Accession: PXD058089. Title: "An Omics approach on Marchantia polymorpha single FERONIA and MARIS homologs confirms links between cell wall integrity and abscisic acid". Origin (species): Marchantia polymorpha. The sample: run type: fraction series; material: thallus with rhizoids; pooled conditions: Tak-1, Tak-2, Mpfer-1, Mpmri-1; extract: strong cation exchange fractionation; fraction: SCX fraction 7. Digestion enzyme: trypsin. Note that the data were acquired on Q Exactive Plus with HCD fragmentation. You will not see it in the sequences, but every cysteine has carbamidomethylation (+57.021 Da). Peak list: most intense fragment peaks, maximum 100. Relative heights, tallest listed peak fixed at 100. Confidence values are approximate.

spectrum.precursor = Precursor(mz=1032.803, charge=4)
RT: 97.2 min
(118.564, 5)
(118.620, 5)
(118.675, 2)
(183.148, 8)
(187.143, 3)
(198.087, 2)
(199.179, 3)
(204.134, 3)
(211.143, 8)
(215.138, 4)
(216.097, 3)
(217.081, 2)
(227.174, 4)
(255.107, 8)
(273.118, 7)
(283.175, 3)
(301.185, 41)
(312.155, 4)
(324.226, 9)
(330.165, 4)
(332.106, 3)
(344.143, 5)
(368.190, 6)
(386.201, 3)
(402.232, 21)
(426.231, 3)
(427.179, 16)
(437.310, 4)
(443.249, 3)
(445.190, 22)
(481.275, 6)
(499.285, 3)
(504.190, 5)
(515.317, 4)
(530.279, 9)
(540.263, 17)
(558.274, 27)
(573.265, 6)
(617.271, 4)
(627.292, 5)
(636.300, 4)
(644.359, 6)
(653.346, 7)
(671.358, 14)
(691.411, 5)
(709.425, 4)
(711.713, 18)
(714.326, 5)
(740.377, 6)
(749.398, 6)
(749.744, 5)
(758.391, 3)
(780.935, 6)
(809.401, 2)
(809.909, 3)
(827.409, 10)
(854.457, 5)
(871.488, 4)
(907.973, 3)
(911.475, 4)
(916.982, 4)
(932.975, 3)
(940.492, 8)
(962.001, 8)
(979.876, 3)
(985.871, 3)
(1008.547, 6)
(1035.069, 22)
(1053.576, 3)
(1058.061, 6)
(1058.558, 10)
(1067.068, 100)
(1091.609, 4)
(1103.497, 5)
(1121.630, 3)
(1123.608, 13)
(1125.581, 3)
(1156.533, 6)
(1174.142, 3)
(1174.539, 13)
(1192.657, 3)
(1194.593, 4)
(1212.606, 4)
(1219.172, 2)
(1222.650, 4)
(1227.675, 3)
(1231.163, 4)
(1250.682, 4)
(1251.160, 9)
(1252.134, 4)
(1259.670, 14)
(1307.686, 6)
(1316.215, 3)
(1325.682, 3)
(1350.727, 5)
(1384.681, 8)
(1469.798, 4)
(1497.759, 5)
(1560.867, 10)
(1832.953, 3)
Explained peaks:
y2 +GK	204.134
y3 +P	301.185
y4 +T	402.232
y5 +I	515.317
y6 +E	644.359
y8 +NI	871.488
y9 +H	1008.547
y10 +I	1121.630
y11 +A	1192.657
y13 +GT	1350.727
y15 +PL	1560.867
y15^2	780.935
y16^2 +M(+15.99)	854.457
y17^2 +N	911.475
y18^2 +T	962.001
y20^2 +PL	1067.068
y20^3	711.713
y21^2 +L	1123.608
y21^3	749.398
y22^2 +T	1174.142
y23^2 +N	1231.163
y24^2 +G	1259.670
y25^2 +I	1316.215
b3 +LDD	344.143
b4 +T	445.190
b5 +I	558.274
b6 +I	671.358
b7 +S	758.391
b10 +SEE	1103.497
b11 +A	1174.539
b13 +PI	1384.681
b14 +L	1497.759
y3-H2O	283.175
y20-CH4SO^2	1035.069
y20-H2O^2	1058.061
y20-NH3^2	1058.558
y21-CH4SO^2	1091.609
y23-NH3^2	1222.650
y24-NH3^2	1251.160
y25-NH3^2	1307.686
b4-H2O	427.179
b5-H2O	540.263
b6-H2O	653.346
b7-H2O	740.377
b8-H2O	827.409
b11-H2O	1156.533
a5	530.279
PI-CO internal	183.148
TI-CO internal	187.143
NT-H2O internal	198.087
II-CO internal	199.179
PI internal	211.143
TI internal	215.138
NT internal	216.097
DT internal	217.081
II internal	227.174
GNT-H2O internal	255.107
GNT internal	273.118
DTI-H2O internal	312.155
PIL internal	324.226
DTI internal	330.165
DDT internal	332.106
IGNT internal	386.201
NTLP internal	426.231
PILI internal	437.310
DTII internal	443.249
PLTNM(+15.99) internal	573.265
Peptide matches: {"LDDTIISSEEAPILIGNTLPLTNM(+15.99)PLGTAIHNIEITPGK": 0.99}
PTMs: oxidation on M24; Theoretical neutral mass: 4127.1712 Da; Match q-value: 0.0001; Protein: Large ribosomal subunit protein uL2c (rpl2, P06378); Measured neutral mass: 4127.183 Da